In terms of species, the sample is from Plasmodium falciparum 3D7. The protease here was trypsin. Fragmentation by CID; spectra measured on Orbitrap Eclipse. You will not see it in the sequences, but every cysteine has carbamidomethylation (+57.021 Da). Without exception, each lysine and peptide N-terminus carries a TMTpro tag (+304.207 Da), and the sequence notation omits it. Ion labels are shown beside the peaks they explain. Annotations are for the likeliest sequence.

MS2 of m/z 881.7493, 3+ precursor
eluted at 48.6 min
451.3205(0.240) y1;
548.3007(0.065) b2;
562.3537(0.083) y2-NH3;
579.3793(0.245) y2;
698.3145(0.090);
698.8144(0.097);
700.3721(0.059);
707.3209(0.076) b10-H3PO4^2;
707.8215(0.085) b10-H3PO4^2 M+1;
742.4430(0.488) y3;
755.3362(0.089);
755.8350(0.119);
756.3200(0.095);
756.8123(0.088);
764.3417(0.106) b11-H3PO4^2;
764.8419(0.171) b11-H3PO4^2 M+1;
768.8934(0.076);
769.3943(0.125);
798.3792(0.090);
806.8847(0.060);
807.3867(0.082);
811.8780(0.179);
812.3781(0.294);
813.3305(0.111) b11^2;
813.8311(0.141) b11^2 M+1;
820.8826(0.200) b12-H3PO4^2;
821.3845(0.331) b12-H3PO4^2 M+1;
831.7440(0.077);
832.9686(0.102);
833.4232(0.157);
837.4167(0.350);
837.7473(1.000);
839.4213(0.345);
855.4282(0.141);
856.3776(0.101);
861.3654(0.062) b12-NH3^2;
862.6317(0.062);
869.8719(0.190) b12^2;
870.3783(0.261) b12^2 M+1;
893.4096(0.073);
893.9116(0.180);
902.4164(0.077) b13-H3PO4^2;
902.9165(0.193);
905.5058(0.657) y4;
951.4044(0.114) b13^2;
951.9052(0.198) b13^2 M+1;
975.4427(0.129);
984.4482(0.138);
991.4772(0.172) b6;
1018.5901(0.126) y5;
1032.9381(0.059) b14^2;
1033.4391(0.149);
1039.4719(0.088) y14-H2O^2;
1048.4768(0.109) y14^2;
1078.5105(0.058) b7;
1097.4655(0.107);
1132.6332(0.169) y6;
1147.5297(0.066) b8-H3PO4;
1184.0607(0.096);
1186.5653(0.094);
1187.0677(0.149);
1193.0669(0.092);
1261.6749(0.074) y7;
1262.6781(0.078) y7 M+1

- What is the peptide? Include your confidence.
  NESNQNSS(+79.97)HENIYYQK [90%] or NESNQNS(+79.97)SHENIYYQK [5%]
The site of the modification is ambiguous.

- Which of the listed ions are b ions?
  b2, b6, b7, b11, b12, b13 and b14.

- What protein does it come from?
  Basal complex transmembrane protein 1 (PF3D7_0611600, C6KSW1), residues 395 to 410.

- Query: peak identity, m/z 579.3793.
  The peak at m/z 579.3793 comes from y2, that is, the last 2 residues (QK), charge 1+.